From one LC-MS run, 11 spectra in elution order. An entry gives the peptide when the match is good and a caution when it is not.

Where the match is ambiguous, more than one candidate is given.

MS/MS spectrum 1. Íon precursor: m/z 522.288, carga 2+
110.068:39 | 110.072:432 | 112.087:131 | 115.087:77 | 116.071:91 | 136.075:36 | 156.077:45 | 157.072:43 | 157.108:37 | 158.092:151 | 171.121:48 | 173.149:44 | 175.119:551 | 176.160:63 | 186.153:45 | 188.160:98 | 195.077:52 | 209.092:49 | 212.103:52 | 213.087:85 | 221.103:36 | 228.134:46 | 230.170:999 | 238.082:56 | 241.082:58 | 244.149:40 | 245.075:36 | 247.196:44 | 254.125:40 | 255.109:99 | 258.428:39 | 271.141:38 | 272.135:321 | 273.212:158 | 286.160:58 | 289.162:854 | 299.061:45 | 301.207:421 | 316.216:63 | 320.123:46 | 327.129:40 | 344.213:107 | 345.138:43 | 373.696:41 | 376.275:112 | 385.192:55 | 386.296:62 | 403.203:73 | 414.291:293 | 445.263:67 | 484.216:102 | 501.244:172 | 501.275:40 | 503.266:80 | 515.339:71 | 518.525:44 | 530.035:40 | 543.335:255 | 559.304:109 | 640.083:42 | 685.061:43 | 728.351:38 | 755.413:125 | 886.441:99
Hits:
1. [+229.1629]-ALEPDNR, probability 95%
Fragment matches:
230.170 whole tag
289.162 y2
175.119 y1
301.207 b1
272.135 y2-NH3
414.291 b2
543.335 b3
501.244 y4
273.212 a1
158.092 y1-NH3
112.087 immonium R-NH3
755.413 b5
484.216 y4-NH3
213.087 PD internal
515.339 a3
386.296 a2
327.129 PDN internal
157.108 y1-H2O

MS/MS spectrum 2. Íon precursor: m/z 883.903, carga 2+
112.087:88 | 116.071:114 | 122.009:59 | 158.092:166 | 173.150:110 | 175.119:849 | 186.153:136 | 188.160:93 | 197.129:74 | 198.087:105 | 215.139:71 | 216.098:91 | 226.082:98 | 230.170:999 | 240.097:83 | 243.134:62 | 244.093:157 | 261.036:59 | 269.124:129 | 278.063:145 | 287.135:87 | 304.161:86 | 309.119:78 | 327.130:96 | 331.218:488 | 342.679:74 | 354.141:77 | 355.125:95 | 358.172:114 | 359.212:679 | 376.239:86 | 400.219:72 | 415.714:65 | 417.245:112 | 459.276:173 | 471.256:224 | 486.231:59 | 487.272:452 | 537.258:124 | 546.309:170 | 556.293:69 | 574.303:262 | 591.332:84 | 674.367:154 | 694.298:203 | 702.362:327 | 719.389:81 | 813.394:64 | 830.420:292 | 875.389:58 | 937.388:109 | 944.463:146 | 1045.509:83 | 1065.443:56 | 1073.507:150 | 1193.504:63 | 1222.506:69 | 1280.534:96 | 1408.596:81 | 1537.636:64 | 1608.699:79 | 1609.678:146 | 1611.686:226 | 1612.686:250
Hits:
1. [+229.1629]-EQSQQNEC[+45.9877]QLER, probability 40%
Fragment matches:
230.170 whole tag
175.119 y1
359.212 b1
331.218 a1
487.272 b2
702.362 b4
830.420 b5
574.303 b3
694.298 y5
459.276 a2
546.309 a3
158.092 y1-NH3
244.093 NE internal
674.367 a4
1073.507 b7
944.463 b6
278.063 C[+45.9877]Q internal
417.245 y3
937.388 y7
198.087 QS-H2O internal
226.082 NE-H2O internal
1280.534 y10
216.098 QS internal
112.087 immonium R-NH3
287.135 y2-NH3
304.161 y2
1045.509 a7
1408.596 y11
400.219 y3-NH3
215.139 LE-CO internal
556.293 b3-H2O
1222.506 b8
813.394 b5-NH3
1193.504 y9
243.134 LE internal
875.389 p-NH3 2+
1065.443 y8

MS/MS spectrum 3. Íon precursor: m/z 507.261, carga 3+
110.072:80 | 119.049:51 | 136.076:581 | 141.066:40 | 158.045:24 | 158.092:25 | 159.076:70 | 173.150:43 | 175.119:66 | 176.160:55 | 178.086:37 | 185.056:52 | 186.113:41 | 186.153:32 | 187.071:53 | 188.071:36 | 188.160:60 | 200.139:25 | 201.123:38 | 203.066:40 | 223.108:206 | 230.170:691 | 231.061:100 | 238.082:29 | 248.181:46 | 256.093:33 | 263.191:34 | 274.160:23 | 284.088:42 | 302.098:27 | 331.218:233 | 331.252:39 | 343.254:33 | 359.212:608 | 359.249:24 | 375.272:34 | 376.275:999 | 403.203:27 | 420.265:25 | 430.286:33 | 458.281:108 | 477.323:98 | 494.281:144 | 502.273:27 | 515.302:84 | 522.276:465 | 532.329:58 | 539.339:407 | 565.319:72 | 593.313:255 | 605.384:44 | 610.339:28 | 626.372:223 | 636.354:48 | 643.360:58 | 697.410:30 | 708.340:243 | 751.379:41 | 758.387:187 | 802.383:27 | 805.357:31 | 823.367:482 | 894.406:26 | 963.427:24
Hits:
1. [+229.1629]-EYAN[+0.9840]DASYK[+229.1629], probability 99%
Fragment matches:
376.275 y1
230.170 whole tag
359.212 b1
136.076 immonium Y
823.367 b5
522.276 b2
539.339 y2
593.313 b3
708.340 b4
331.218 a1
626.372 y3
494.281 a2
231.061 N[+0.9840]D internal
565.319 a3
159.076 AS internal
187.071 AN[+0.9840] internal
141.066 AS-H2O internal
203.066 N[+0.9840]D-CO internal
805.357 b5-H2O
697.410 y4
302.098 AN[+0.9840]D internal
894.406 b6
963.427 b7-H2O
359.249 y1-NH3

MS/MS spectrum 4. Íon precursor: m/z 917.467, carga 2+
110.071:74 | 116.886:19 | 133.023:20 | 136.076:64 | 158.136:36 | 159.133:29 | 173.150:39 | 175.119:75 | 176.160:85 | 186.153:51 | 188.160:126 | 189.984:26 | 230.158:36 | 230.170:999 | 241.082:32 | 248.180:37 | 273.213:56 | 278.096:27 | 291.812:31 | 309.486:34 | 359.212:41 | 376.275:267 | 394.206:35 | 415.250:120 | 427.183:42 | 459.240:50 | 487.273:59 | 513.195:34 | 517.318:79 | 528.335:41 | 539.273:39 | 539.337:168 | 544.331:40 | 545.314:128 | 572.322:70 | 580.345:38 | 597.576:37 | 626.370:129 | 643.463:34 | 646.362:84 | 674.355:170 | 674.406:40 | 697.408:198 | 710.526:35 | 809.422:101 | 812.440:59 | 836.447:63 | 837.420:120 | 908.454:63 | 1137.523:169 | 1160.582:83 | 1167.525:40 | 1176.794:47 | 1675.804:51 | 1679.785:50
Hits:
1. [+229.1629]-SK[+100.0160]EYANDASYK[+229.1629], probability 90%
Fragment matches:
230.170 whole tag
376.275 y1
697.408 y4
674.355 b3
1137.523 b7
539.337 y2
626.370 y3
545.314 b2
837.420 b4
809.422 a4
646.362 a3
1160.582 y8
517.318 a2
136.076 immonium Y
908.454 b5
812.440 y5

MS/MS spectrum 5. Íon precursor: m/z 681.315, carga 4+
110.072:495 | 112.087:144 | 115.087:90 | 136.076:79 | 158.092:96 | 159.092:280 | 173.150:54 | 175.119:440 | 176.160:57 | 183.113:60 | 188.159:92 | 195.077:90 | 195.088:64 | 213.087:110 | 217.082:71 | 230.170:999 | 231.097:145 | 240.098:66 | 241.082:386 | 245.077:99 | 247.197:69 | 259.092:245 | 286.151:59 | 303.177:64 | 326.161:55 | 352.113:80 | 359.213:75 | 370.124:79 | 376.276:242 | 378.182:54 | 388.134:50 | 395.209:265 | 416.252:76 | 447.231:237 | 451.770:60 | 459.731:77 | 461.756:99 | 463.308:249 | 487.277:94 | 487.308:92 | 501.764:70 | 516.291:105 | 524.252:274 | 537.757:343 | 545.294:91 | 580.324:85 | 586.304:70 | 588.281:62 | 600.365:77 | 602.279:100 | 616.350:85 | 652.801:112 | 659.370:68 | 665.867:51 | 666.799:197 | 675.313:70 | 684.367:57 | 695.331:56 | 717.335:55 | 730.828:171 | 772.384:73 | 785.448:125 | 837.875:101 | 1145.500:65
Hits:
1. [+229.1629]-WEREEDEEQVDEEWRGSQR picked at isotope +1, probability 99%
Fragment matches:
230.170 whole tag
175.119 y1
537.757 b6 2+
159.092 immonium W
524.252 y8 2+
395.209 y6 2+
447.231 y4
666.799 b8 2+
730.828 b9 2+
112.087 immonium R-NH3
837.875 b11 2+
602.279 b7 2+
158.092 y1-NH3
545.294 b2
459.731 y7 2+
416.252 b1
772.384 y6-NH3
586.304 y5-NH3
1145.500 y9-NH3
303.177 y2
286.151 y2-NH3
684.367 b3-NH3
695.331 y11 2+

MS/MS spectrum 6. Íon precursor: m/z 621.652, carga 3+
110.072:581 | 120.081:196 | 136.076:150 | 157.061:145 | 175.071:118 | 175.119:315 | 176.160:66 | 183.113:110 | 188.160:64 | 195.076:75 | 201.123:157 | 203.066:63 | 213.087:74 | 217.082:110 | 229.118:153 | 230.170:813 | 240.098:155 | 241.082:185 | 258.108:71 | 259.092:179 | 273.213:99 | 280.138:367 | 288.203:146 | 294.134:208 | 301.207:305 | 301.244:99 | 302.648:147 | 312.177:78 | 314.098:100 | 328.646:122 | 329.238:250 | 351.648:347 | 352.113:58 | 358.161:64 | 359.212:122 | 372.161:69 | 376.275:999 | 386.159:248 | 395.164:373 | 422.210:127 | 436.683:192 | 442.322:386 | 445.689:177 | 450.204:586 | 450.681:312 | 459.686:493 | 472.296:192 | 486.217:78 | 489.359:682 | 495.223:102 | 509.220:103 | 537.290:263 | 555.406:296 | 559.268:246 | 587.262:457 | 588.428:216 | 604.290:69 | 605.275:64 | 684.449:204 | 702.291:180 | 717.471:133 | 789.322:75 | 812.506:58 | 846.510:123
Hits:
1. [+229.1629]-AC[+45.9877]HN[+0.9840]SEVEEVIK[+229.1629], probability 90%
Fragment matches:
376.275 y1
230.170 whole tag
489.359 y2
450.204 b2
110.072 immonium H
459.686 b6 2+
587.262 b3
395.164 b5 2+
351.648 b4 2+
450.681 b6-H2O 2+
301.207 b1
386.159 b5-H2O 2+
559.268 a3
588.428 y3
294.134 b3 2+
241.082 EE-H2O internal
702.291 b4
259.092 EE internal
201.123 EV-CO internal
229.118 EV internal
717.471 y4
422.210 a2
846.510 y5
175.071 N[+0.9840]S-CO internal
217.082 SE internal
509.220 b7 2+
273.213 a1
789.322 b5
358.161 EVE internal
203.066 N[+0.9840]S internal

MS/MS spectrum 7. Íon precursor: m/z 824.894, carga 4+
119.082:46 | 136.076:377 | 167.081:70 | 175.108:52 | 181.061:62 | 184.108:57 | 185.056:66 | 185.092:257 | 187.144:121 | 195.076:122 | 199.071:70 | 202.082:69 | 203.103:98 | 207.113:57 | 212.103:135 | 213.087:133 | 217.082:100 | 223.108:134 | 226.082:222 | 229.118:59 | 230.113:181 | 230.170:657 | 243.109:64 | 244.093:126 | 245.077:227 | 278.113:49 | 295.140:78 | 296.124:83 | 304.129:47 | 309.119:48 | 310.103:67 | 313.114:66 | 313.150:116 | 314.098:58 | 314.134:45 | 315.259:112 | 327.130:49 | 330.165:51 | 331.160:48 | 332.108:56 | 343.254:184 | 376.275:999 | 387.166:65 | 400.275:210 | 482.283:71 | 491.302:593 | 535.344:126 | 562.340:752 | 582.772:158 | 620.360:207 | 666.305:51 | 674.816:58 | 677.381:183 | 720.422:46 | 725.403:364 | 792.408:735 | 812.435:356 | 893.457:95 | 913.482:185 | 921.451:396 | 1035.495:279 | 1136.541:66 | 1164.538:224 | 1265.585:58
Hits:
1. [+229.1629]-LGYGGDENETTQTTIDESNQTSYADK[+229.1629] picked at isotope +1, probability 98%
Fragment matches:
376.275 y1
562.340 y3
792.408 b6
230.170 whole tag
491.302 y2
921.451 b7
136.076 immonium Y
725.403 y4
812.435 y5
1035.495 b8
185.092 TT-H2O internal
245.077 DE internal
1164.538 b9
226.082 EN-H2O internal
400.275 b2
620.360 b4
913.482 y6
343.254 b1
677.381 b5
230.113 TQ internal
212.103 TQ-H2O internal
535.344 a3
244.093 EN internal
313.150 TTQ-H2O internal
315.259 a1
217.082 ES internal
203.103 TT internal
893.457 a7
199.071 ES-H2O internal
202.082 SN internal
1136.541 a9
243.109 NQ internal
229.118 ID internal
314.098 DES-H2O internal
1265.585 b10
332.108 DES internal
175.108 TT-CO internal
330.165 TID internal
278.113 GYG internal
331.160 TTQ internal

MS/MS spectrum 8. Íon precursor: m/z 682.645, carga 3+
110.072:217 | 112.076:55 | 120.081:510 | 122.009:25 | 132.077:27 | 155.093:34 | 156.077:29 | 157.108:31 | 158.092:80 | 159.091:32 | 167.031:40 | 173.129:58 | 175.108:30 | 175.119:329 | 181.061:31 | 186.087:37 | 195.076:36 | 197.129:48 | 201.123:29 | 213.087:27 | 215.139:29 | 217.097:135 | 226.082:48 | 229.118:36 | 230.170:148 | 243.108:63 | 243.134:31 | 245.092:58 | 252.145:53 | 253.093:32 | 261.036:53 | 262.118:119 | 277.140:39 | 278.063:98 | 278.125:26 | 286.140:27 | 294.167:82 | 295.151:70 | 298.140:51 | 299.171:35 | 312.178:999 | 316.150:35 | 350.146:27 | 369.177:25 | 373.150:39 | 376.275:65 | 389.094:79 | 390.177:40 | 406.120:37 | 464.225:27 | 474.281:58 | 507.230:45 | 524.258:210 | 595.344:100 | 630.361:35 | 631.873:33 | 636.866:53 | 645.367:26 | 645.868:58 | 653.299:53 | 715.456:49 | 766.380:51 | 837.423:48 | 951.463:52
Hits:
1. FNQC[+45.9877]QLDSINALEPDHR, probability 90%
Fragment matches:
312.178 y2
120.081 immonium F
175.119 y1
110.072 immonium H
524.258 y4
262.118 b2
278.063 QC[+45.9877] internal
294.167 y2-H2O
158.092 y1-NH3
295.151 y2-NH3
243.108 NQ internal
245.092 b2-NH3
173.129 SI-CO internal
653.299 y5
951.463 y8
298.140 LDS-H2O internal
766.380 y6
837.423 y7
507.230 y4-NH3
390.177 b3
373.150 b3-NH3
406.120 QC[+45.9877]Q internal
186.087 NA internal
229.118 LD internal
316.150 LDS internal
299.171 INA internal
253.093 DH internal
243.134 LE internal
157.108 y1-H2O
201.123 SI internal
215.139 LE-CO internal
350.146 PDH internal
213.087 PD internal

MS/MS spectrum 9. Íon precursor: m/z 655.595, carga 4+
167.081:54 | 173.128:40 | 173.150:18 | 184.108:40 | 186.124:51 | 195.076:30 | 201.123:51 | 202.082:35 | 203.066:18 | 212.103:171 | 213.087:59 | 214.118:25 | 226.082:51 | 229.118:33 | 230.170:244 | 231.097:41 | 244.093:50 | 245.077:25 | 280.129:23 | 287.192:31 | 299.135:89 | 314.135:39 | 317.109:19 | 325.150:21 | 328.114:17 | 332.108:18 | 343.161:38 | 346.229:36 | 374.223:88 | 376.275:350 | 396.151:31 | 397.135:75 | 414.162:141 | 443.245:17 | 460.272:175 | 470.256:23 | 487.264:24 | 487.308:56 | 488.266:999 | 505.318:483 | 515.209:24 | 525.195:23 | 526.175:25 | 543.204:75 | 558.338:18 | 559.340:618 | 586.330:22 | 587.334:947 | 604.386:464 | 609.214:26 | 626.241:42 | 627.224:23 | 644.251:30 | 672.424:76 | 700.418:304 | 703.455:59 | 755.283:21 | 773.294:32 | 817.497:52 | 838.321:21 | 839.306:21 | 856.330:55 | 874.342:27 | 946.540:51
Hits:
1. [+229.1629]-GSNVIPNSDETETVENVVEK[+229.1629] picked at isotope +1, probability 98%
Fragment matches:
488.266 b3
587.334 b4
559.340 a4
505.318 y2
604.386 y3
376.275 y1
700.418 b5
230.170 whole tag
460.272 a3
212.103 PN internal
414.162 PNSD internal
299.135 PNS internal
374.223 b2
672.424 a5
543.204 PNSDE internal
703.455 y4
213.087 ET-H2O internal
487.308 y2-H2O
817.497 y5
226.082 EN-H2O internal
186.124 NV-CO internal
946.540 y6
201.123 TV internal
244.093 EN internal
231.097 ET internal
173.128 TV-CO internal
184.108 PN-CO internal
343.161 VEN internal
346.229 a2
202.082 SN internal
229.118 VE internal
287.192 b1
644.251 PNSDET internal
214.118 NV internal
245.077 DE internal
470.256 b3-H2O
325.150 VEN-H2O internal
317.109 NSD internal
332.108 SDE internal
203.066 SD internal

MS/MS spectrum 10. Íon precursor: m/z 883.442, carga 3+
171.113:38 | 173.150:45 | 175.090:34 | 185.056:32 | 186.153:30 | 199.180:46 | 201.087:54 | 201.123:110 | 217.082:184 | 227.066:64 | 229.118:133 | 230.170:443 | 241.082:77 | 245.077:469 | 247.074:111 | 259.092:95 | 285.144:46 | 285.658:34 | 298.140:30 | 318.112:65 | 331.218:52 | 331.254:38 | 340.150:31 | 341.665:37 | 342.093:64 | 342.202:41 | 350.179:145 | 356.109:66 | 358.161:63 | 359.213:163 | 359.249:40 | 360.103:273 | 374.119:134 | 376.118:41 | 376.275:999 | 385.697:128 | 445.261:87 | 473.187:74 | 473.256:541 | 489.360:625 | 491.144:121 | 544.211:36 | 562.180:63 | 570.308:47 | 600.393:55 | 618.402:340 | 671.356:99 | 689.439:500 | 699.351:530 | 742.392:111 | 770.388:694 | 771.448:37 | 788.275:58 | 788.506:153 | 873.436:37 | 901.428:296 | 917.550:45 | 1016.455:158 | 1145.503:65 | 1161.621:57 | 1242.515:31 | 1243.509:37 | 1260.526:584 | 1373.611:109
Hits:
1. [+229.1629]-ENPEAMDEDLIDEEVAEIK[+229.1629] picked at isotope +1, probability 99%
Fragment matches:
376.275 y1
770.388 b5
489.360 y2
1260.526 b9
473.256 b2
699.351 b4
689.439 y4
245.077 DE internal
230.170 whole tag
618.402 y3
901.428 b6
360.103 DED internal
217.082 DE-CO internal
359.213 b1
1016.455 b7
788.506 y5
374.119 DEE internal
229.118 DL internal
491.144 MDED internal
742.392 a5
247.074 MD internal
201.123 DL-CO internal
1373.611 b10
671.356 a4
259.092 EE internal
445.261 a2
241.082 EE-H2O internal
473.187 DEDL internal
356.109 DEE-H2O internal
318.112 AMD internal
1145.503 b8
227.066 DE-H2O internal
342.093 DED-H2O internal
358.161 EDL internal
1161.621 y8
600.393 y3-H2O
201.087 EA internal
331.218 a1
570.308 b3
917.550 y6
376.118 MDE internal
342.202 DLI internal
359.249 y1-NH3
171.113 VA internal
873.436 a6
1243.509 b9-NH3
544.211 PEAMD internal
340.150 EDL-H2O internal
1242.515 b9-H2O
298.140 PEA internal

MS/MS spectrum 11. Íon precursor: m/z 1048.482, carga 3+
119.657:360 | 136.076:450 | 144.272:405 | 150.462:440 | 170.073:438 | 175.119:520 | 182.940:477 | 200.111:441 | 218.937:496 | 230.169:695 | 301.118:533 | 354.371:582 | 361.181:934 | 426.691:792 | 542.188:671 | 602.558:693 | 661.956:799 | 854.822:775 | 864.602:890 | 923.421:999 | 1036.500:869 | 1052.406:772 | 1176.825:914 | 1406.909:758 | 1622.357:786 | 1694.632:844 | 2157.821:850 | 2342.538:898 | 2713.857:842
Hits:
1. [+229.1629]-SC[+45.9877]ISEGAIIEDTLLM[+15.9949]GADYYETDADR picked at isotope +1, probability 60%
Fragment matches:
923.421 b7
361.181 y3
1036.500 b8
230.169 whole tag
175.119 y1
136.076 immonium Y

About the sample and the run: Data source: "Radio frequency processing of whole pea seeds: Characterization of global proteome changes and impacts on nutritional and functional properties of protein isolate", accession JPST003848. Organism(s): Lathyrus oleraceus subsp. oleraceus. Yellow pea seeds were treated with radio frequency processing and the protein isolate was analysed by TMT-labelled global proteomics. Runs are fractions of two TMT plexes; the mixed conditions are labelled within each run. Conditions of this sample: material: seed protein isolate. Protein cleavage by trypsin. Fragmentation by HCD; spectra measured on Q Exactive.